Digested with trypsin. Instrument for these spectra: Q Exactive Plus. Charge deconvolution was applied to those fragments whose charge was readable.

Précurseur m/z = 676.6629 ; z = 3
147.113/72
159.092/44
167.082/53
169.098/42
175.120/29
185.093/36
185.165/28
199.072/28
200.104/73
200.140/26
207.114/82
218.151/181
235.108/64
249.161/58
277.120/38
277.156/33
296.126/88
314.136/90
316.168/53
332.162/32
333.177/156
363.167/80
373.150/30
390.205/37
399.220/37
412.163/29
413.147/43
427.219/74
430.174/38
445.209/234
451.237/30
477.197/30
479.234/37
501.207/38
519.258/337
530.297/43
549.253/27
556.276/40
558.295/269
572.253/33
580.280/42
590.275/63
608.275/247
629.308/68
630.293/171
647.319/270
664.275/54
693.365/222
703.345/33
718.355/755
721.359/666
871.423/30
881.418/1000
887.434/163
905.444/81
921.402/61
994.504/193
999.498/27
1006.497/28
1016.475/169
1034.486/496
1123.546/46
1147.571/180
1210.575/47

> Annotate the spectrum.
y1 +K at 147.11; y2 +A at 218.15; y3 +D at 333.18; y4 +W at 519.26; y5 +Q at 647.32; y6 +A at 718.36; y7 +Y at 881.42; y8 +I at 994.50; y9 +E at 1123.55; y10 +S at 1210.58; b3 +YPA at 332.16; b4 +F at 479.23; b5 +E at 608.28; b6 +I at 721.36; b8 +PS at 905.44; b9 +E at 1034.49; b10 +I at 1147.57; y2-H2O at 200.14; y5-H2O at 629.31; y5-NH3 at 630.29; b6-H2O at 703.35; b8-H2O at 887.43; b9-H2O at 1016.48; a4 at 451.24; a5 at 580.28; a6 at 693.37; a9 at 1006.50; int PS-H2O at 167.08; int PA at 169.10; int PS at 185.09; int AQ at 200.10; int YA-CO at 207.11; int YA at 235.11; int IY-CO at 249.16; int FE at 277.12; int IY at 277.16; int PSE-H2O at 296.13; int PSE at 314.14; int PAF at 316.17; int YAQ at 363.17; int WDA at 373.15; int FEI at 390.21; int EIPS at 427.22; int QWD at 430.17; int PAFE at 445.21; int PAFEI at 558.30; W immonium at 159.09

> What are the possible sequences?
{"YPAFEIPSEIYAQWDAK": "almost certain, 98%"}

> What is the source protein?
Transketolase (tkt, A0A7H8UD77), residues 281 to 297.